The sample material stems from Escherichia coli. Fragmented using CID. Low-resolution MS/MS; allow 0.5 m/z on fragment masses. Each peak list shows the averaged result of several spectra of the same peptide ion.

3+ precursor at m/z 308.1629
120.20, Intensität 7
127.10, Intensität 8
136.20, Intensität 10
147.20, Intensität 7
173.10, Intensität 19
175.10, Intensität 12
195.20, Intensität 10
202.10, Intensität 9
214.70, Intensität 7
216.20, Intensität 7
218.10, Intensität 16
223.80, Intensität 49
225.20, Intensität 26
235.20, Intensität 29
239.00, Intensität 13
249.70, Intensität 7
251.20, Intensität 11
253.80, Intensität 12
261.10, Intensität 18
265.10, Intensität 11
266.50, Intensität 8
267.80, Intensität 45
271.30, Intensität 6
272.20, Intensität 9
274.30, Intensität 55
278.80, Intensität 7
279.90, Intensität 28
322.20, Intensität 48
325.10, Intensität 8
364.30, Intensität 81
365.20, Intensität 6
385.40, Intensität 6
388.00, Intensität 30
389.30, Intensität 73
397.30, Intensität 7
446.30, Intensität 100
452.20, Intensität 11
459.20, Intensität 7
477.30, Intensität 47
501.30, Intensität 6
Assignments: y1 (175.10), y2 (274.30), y3 (389.30), y3^2 (195.20), y4 (446.30), y4^2 (223.80), b2 (235.20), b3 (364.30), b4 (477.30), b5^2 (267.80), b6^2 (325.10), y4-H2O^2 (214.70), y5-H2O^2 (271.30), b3 13C (365.20)
Suggested sequence: HPEIGDVR
Confidence: firm, 99%
Other possibilities: none close
PTMs: none | Theoretical neutral mass: 921.4668 Da | Share of listed intensity explained: 60% | Residues whose order the peaks leave open: H1-P2